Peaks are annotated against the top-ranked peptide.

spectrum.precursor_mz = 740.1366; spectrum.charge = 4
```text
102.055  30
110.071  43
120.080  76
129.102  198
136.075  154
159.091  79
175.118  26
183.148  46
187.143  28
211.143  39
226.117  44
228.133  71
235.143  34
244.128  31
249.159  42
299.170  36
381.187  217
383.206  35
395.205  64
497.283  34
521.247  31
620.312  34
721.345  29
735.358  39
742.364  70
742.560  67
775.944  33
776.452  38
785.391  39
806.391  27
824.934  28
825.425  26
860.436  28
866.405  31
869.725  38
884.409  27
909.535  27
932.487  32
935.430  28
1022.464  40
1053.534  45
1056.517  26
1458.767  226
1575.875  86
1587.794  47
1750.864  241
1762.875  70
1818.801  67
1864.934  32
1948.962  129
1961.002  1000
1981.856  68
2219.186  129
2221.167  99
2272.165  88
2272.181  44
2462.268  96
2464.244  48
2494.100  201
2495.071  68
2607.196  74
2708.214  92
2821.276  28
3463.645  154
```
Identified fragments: [(102.055, "E immonium"), (129.102, "y1-H2O"), (136.075, "Y immonium"), (159.091, "W immonium"), (228.133, "b2"), (299.170, "b3"), (785.391, "y14-H2O++"), (866.405, "b8-H2O"), (884.409, "b8"), (932.487, "y16++"), (1053.534, "b19-NH3++"), (1458.767, "y13"), (1587.794, "y14"), (1750.864, "y15"), (1961.002, "y17"), (2272.181, "y20")]
Best hit: INAWNSPTLPIYEPGLKEVVESC[Carbamidomethyl]RGK
Conf.: 0.90
Mods: carbamidomethylation on C23 | Elemental formula: C132H209N35O40S | Precursor mass error: +1.9 ppm | Matched intensity: 44% | Cleavages seen: 9 of 25 | Observed mass: 2956.517 Da | Stretches of unproven order: I1-N2, W4-S6, P7-T8, P14-K26

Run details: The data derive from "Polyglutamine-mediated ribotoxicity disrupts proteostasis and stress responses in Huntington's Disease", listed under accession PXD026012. The study covers Homo sapiens and Mus musculus. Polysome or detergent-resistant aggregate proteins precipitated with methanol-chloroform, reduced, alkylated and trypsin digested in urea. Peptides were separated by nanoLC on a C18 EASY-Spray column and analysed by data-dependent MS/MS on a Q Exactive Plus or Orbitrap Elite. The digestion used trypsin. Multiply charged fragments may be listed at their singly charged m/z, since the data were charge-deconvoluted.